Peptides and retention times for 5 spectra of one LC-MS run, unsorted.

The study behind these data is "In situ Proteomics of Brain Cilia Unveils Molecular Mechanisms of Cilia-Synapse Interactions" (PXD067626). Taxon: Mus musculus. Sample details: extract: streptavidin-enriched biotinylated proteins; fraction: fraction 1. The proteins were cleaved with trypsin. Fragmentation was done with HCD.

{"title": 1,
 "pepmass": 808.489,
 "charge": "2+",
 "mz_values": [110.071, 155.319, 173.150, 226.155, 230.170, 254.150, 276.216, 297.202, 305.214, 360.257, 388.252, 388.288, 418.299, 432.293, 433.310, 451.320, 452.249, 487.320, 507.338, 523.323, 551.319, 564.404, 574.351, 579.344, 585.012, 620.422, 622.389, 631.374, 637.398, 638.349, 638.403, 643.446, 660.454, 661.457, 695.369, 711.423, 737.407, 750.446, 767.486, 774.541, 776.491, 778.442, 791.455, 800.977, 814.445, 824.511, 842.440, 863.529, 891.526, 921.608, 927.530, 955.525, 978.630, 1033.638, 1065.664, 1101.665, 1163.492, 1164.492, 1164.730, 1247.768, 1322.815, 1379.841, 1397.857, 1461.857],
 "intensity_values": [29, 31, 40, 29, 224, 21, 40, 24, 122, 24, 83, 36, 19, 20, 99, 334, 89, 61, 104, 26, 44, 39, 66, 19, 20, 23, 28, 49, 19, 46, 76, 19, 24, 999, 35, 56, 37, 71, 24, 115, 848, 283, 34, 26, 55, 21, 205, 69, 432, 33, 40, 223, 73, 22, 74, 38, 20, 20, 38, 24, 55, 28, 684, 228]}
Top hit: [+304.2071]-M[+15.9949]VSGFIPLK[+304.2071]
Est. probability: 99%
Other possibilities: none in contention
Ion assignments:
451.320 → y1+
564.404 → y2+
661.457 → y3+
774.541 → y4+
921.608 → y5+
978.630 → y6+
1065.664 → y7+
1164.730 → y8+
452.249 → b1+
551.319 → b2+
638.349 → b3+
695.369 → b4+
842.440 → b5+
955.525 → b6+
433.310 → y1-H2O+
643.446 → y3-H2O+
574.351 → y8-NH3++
487.320 → b2-CH4SO+
631.374 → b4-CH4SO+
778.442 → b5-CH4SO+
891.526 → b6-CH4SO+
1101.665 → b8-CH4SO+
523.323 → a2+
814.445 → a5+
927.530 → a6+
776.491 → parent-CH4SO++
305.214 → whole tag
Retention time: 53.1 min

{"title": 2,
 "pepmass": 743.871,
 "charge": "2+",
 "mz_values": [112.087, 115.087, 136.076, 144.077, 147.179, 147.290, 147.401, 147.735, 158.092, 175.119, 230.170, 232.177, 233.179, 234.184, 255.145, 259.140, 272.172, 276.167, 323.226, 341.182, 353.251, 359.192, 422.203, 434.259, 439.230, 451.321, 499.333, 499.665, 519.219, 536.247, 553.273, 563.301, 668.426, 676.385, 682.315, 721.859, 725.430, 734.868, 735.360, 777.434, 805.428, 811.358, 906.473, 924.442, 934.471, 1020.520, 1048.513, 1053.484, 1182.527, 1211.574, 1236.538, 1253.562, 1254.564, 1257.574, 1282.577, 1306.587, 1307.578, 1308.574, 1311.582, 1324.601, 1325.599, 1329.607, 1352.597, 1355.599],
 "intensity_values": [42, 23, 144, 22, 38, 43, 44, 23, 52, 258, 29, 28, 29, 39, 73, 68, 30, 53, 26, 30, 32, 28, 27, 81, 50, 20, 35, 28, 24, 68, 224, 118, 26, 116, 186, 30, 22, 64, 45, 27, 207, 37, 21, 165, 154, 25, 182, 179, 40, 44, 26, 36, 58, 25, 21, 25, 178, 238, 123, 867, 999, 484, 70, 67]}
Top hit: [+304.2071]-EELEENYTR
Est. probability: 99%
Other possibilities: none in contention
Ion assignments:
175.119 → y1+
276.167 → y2+
439.230 → y3+
553.273 → y4+
682.315 → y5+
811.358 → y6+
924.442 → y7+
1053.484 → y8+
434.259 → b1+
563.301 → b2+
676.385 → b3+
805.428 → b4+
934.471 → b5+
1048.513 → b6+
1211.574 → b7+
158.092 → y1-NH3+
259.140 → y2-NH3+
422.203 → y3-NH3+
536.247 → y4-NH3+
777.434 → a4+
906.473 → a5+
1020.520 → a6+
734.868 → parent-H2O++
735.360 → parent-NH3++
112.087 → imm(R-NH3)
136.076 → imm(Y)
Retention time: 17.7 min

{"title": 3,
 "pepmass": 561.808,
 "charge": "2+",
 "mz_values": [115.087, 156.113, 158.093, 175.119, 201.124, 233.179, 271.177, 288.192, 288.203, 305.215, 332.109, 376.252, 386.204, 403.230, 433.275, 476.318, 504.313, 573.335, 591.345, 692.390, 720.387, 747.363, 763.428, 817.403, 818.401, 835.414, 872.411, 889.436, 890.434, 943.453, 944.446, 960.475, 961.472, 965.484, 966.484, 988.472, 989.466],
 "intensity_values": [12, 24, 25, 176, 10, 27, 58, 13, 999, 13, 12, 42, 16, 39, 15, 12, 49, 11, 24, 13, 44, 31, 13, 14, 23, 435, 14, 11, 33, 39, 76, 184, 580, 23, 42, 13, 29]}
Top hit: [+304.2071]-AGASEDIR
Est. probability: 99%
Other possibilities: none in contention
Ion assignments:
175.119 → y1+
288.203 → y2+
403.230 → y3+
747.363 → y7+
376.252 → b1+
433.275 → b2+
504.313 → b3+
591.345 → b4+
720.387 → b5+
835.414 → b6+
158.093 → y1-NH3+
271.177 → y2-NH3+
386.204 → y3-NH3+
573.335 → b4-H2O+
817.403 → b6-H2O+
476.318 → a3+
692.390 → a5+
332.109 → int. SED
305.215 → whole tag
Retention time: 9.3 min

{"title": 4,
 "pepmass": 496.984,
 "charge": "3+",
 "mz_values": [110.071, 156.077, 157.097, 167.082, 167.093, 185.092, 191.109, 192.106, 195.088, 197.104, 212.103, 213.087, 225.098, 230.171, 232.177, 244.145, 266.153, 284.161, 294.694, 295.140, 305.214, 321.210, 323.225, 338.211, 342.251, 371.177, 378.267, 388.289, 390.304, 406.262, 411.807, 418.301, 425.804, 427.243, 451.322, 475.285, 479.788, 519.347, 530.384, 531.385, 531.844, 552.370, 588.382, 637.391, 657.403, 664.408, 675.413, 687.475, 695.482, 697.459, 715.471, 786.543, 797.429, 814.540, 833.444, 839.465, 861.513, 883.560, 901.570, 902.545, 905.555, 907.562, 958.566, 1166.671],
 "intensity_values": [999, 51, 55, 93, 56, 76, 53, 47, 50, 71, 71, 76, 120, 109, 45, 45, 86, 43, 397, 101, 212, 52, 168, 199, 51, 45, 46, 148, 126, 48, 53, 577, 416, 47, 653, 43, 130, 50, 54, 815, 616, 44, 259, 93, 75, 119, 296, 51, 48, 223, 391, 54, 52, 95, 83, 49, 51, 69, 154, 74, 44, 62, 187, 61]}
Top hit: [+304.2071]-ILPSVSHK[+304.2071]
Est. probability: 99%
Other possibilities: none in contention
Ion assignments:
451.322 → y1+
588.382 → y2+
294.694 → y2++
675.413 → y3+
338.211 → y3++
861.513 → y5+
958.566 → y6+
479.788 → y6++
418.301 → b1+
531.385 → b2+
715.471 → b4+
814.540 → b5+
901.570 → b6+
657.403 → y3-H2O+
697.459 → b4-H2O+
883.560 → b6-H2O+
390.304 → a1+
687.475 → a4+
786.543 → a5+
157.097 → int. PS-CO
167.082 → int. PS-H2O
185.092 → int. PS
197.104 → int. SH-CO
225.098 → int. SH
266.153 → int. PSV-H2O
284.161 → int. PSV
110.071 → imm(H)
305.214 → whole tag
Retention time: 32.1 min

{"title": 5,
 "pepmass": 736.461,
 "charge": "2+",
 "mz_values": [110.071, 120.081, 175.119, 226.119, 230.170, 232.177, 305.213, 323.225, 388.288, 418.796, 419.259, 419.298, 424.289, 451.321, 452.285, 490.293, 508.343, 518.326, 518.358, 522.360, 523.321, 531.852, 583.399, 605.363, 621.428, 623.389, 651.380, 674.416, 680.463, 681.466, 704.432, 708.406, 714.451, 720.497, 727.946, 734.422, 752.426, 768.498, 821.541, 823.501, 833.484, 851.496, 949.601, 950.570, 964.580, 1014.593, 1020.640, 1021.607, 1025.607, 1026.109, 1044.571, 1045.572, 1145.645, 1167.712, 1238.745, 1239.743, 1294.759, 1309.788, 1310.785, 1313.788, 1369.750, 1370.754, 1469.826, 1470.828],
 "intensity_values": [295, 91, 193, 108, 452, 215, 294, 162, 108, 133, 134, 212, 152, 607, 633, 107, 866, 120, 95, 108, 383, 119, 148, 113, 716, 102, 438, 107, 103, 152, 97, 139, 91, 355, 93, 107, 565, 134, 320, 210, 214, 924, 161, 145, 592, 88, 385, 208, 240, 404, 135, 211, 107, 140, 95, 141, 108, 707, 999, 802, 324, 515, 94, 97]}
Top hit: [+304.2071]-FAQTVIGK[+304.2071]
Est. probability: 99%
Other possibilities: none in contention
Ion assignments:
451.321 → y1+
508.343 → y2+
621.428 → y3+
720.497 → y4+
821.541 → y5+
949.601 → y6+
1020.640 → y7+
452.285 → b1+
523.321 → b2+
651.380 → b3+
752.426 → b4+
851.496 → b5+
964.580 → b6+
1021.607 → b7+
734.422 → b4-H2O+
833.484 → b5-H2O+
424.289 → a1+
623.389 → a3+
823.501 → a5+
727.946 → parent-NH3++
120.081 → imm(F)
305.213 → whole tag
Retention time: 42.0 min